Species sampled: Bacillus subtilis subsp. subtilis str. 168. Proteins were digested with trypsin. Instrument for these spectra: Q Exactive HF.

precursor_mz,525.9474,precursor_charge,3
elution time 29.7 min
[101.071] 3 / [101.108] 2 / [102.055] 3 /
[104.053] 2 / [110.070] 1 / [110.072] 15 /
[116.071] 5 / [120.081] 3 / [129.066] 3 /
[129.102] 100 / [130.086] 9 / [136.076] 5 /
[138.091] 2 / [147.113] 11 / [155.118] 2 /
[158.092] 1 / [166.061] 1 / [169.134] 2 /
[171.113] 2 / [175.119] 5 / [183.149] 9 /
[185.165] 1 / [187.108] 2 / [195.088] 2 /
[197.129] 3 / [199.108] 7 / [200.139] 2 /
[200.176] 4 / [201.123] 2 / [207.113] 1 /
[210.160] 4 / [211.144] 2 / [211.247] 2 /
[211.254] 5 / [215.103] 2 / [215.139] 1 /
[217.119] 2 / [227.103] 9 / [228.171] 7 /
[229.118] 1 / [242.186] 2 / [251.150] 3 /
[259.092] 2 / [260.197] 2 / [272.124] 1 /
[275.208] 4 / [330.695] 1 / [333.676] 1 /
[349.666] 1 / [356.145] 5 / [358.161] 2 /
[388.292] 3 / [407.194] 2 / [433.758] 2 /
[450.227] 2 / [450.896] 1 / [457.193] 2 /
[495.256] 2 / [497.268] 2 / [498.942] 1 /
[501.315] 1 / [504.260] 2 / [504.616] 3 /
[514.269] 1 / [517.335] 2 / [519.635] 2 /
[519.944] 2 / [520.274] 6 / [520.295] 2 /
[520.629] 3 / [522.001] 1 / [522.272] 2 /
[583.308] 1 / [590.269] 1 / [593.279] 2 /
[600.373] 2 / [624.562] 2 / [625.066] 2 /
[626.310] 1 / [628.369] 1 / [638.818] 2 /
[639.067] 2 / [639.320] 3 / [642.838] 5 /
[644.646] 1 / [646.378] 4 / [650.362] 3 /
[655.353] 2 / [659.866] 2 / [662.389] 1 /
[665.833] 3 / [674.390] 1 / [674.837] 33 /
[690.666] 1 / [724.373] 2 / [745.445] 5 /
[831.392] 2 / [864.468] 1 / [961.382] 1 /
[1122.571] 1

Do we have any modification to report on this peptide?
Yes, it has oxidation on M7.

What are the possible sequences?
KVPEETM(+15.99)VEELKK, probability 0.99

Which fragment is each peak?
m/z 101.108: a1
m/z 102.055: E immonium
m/z 104.053: M immonium
m/z 129.102: y1-H2O
m/z 130.086: y1-NH3
m/z 147.113: y1
m/z 200.176: a2
m/z 210.160: b2-H2O
m/z 211.144: b2-NH3
m/z 228.171: b2
m/z 275.208: y2
m/z 333.676: b6-H2O++
m/z 356.145: PEE internal
m/z 358.161: VEE internal
m/z 388.292: y3
m/z 407.194: b7-H2O++
m/z 450.227: y11+++
m/z 457.193: PEET internal
m/z 497.268: y8++
m/z 504.616: prec-CH4SO+++
m/z 517.335: y4
m/z 519.944: prec-H2O+++
m/z 520.274: prec-NH3+++
m/z 583.308: b5
m/z 626.310: y10++
m/z 628.369: y5-H2O
m/z 642.838: y11-CH4SO++
m/z 646.378: y5
m/z 665.833: y11-H2O++
m/z 674.837: y11++
m/z 724.373: y12++
m/z 745.445: y6
m/z 831.392: b7
m/z 1122.571: y9